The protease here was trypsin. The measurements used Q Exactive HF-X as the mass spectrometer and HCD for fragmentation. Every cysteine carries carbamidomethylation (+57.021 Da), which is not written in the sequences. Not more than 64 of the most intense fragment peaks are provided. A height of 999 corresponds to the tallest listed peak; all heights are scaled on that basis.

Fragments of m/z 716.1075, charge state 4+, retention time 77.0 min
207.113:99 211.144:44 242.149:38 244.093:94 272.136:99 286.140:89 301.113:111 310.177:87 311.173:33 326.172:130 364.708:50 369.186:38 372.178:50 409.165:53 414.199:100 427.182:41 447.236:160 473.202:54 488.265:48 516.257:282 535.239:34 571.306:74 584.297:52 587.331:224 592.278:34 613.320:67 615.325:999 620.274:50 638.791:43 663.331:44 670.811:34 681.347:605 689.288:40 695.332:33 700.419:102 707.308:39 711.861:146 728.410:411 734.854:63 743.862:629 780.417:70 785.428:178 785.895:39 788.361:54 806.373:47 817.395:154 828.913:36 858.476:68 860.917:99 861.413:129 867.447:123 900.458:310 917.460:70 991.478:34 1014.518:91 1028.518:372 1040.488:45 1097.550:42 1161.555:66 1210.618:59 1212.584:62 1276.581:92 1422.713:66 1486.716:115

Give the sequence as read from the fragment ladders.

Precursor at m/z 716.1075 and 4+, hence neutral mass 2860.401 Da.

y-ion ladder, read starting at the C-terminus, from H2O plus a proton (19.018):
y2 310.177: +291.159 = a mass that would fit K + Y
y3 447.236: +137.059 = H
y4 584.297: +137.061 = H
y5 681.347: +97.050 = P
y6 780.417: +99.070 = V
y7 867.447: +87.030 = S
y8 1014.518: +147.071 = F
y9 1161.555: +147.037 = M(+15.99)
y10 1276.581: +115.026 = D
y12 1486.716: +210.135 = a mass that would fit L/I + P
Taking the last y ion from MH+ leaves 1374.69 = an unassigned stretch

b series, N-terminal end first, starting from the mass of a proton (1.007):
b2 272.136: +271.129 = a mass that would fit D + R
b3 369.186: +97.050 = P
b4 516.257: +147.071 = F
b5 615.325: +99.068 = V
b6 728.410: +113.085 = L/I
b7 785.428: +57.018 = G
b8 900.458: +115.030 = D
b9 1028.518: +128.060 = Q

b 1028.518 plus y 1486.716 differs from the neutral mass plus two protons by 347.18 = an unassigned stretch

Together the steps give [271.129 Da]PFVLGDQ[347.18 Da][210.135 Da]DM(+15.99)FSVPHH[291.159 Da], with each open stretch written as its mass. L = Leu or Ile.

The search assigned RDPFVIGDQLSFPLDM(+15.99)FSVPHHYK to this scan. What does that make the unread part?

271.129 Da is RD, whose residues add up to 271.128.
347.18 Da is LSF, whose residues add up to 347.185.
210.135 Da is PL, whose residues add up to 210.137.
291.159 Da is YK, whose residues add up to 291.158.
Total: 2860.401 Da calculated, 2860.401 Da from the precursor.

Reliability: 99%
Assigned peaks:
  211.144 int PL
  242.149 int QL
  244.093 int DQ
  272.136 b2
  286.140 int IGD
  301.113 int GDQ
  310.177 y2
  326.172 int PLD
  364.708 b6++
  369.186 b3
  372.178 int PHH
  414.199 int IGDQ
  447.236 y3
  488.265 a4
  516.257 b4
  535.239 int PHHY
  571.306 b10++
  584.297 y4
  587.331 a5
  615.325 b5
  620.274 int PLDM(+15.99)F
  638.791 y10++
  681.347 y5
  695.332 y11++
  700.419 a6
  707.308 int PLDM(+15.99)FS
  711.861 y12-CH4SO++
  728.410 b6
  734.854 y12-H2O++
  743.862 y12++
  780.417 y6
  785.428 b7
  817.395 y13++
  828.913 y14-CH4SO++
  860.917 y14++
  861.413 y14++ isotope
  867.447 y7
  900.458 b8
  917.460 y15++
  1014.518 y8
  1028.518 b9
  1097.550 y9-CH4SO
  1161.555 y9
  1210.618 b11-H2O
  1212.584 y10-CH4SO
  1276.581 y10
  1422.713 y12-CH4SO
  1486.716 y12